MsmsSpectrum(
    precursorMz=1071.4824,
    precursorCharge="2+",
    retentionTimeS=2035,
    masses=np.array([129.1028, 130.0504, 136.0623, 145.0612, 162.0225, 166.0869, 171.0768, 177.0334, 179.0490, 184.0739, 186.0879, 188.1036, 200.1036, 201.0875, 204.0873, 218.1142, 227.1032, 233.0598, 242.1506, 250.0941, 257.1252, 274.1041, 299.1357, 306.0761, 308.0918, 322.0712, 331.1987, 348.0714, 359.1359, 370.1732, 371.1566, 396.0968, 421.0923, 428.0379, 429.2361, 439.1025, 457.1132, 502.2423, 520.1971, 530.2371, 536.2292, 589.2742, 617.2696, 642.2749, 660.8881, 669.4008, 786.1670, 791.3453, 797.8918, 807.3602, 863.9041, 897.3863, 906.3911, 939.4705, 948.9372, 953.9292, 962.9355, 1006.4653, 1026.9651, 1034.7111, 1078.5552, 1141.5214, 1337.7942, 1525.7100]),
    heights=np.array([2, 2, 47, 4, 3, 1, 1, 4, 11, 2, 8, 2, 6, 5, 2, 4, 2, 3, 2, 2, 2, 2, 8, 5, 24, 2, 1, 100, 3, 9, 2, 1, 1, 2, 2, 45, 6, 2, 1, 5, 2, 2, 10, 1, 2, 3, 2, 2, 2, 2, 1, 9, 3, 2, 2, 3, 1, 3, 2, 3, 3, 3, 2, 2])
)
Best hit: [Gln->pyro-Glu]-QSPPHSPPKGPEEDDETIQA
Est. probability: 90%
PTMs: cyclisation to pyroglutamate on the N-terminus
Formula: C91H136N24O36
Monoisotopic mass: 2140.9549 Da
Precursor error: -2.2 ppm
Bond coverage: 7 of 19
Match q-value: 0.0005
Protein: Evolutionarily conserved signaling intermediate in Toll pathway, mitochondrial (Ecsit, Q9QZH6)
Species: Mus musculus
Order taken from the database: Q1-H5, P7-K9, G10-E13, D14-T17
Fragment annotation: a2 at 171.08, y2-H2O at 200.10, y2-NH3 at 201.09, y2 at 218.11, y3 at 331.20, a5 at 502.24, b5 at 530.24, a6 at 589.27, b6 at 617.27, y7 at 791.35, b17-H2O 2+ at 897.39, b17 2+ at 906.39, b9 at 939.47, b18-H2O 2+ at 953.93, b18 2+ at 962.94, b19 2+ at 1026.97, y14 at 1525.71

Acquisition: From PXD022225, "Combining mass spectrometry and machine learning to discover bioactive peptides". The sample under study is from Mus musculus. Recorded for this sample: material: liver; strain: C57BL/KS; genotype: Lepr db/+; health: lean control; time: age 15 weeks. Enzyme: none (no digestion step). For these spectra the fragmentation method was HCD.